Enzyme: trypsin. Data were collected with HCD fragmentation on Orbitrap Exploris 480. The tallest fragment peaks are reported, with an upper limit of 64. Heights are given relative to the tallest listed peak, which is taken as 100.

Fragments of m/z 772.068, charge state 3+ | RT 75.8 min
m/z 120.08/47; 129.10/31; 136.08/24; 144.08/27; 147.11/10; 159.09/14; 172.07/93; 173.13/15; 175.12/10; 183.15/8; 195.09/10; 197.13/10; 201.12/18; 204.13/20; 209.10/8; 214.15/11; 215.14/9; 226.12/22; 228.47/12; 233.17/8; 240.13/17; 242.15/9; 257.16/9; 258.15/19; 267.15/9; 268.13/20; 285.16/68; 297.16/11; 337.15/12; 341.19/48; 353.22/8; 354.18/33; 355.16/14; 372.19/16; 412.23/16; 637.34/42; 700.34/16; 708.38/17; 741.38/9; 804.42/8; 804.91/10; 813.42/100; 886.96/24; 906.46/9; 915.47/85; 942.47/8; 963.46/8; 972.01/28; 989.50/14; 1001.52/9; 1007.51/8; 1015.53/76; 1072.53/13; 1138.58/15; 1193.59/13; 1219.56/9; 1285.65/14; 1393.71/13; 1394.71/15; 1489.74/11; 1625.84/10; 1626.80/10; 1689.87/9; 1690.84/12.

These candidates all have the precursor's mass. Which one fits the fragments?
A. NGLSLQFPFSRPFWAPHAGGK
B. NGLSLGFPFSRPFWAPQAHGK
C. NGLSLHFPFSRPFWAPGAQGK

B; NGLSLGFPFSRPFWAPQAHGK.

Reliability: 99%
Peak identities: 120.08 (immonium F), 129.10 (y1-H2O), 144.08 (a2), 147.11 (y1), 159.09 (immonium W), 172.07 (b2), 173.13 (int(LS-CO)), 195.09 (int(HG)), 201.12 (int(LS)), 204.13 (y2), 209.10 (int(AH)), 226.12 (int(PQ)), 240.13 (int(GLS-H2O)), 257.16 (a3), 258.15 (int(GLS)), 267.15 (b3-H2O), 268.13 (b3-NH3), 285.16 (b3), 297.16 (int(APQ)), 341.19 (y3), 354.18 (b4-H2O), 355.16 (b4-NH3), 372.19 (b4), 412.23 (y4), 637.34 (y6), 708.38 (y7), 804.42 (y14-H2O²⁺), 804.91 (y14-NH3²⁺), 813.42 (y14²⁺), 886.96 (y15²⁺), 906.46 (y16-H2O²⁺), 915.47 (y16²⁺), 972.01 (y17²⁺), 1015.53 (y18²⁺), 1138.58 (y10), 1625.84 (y14)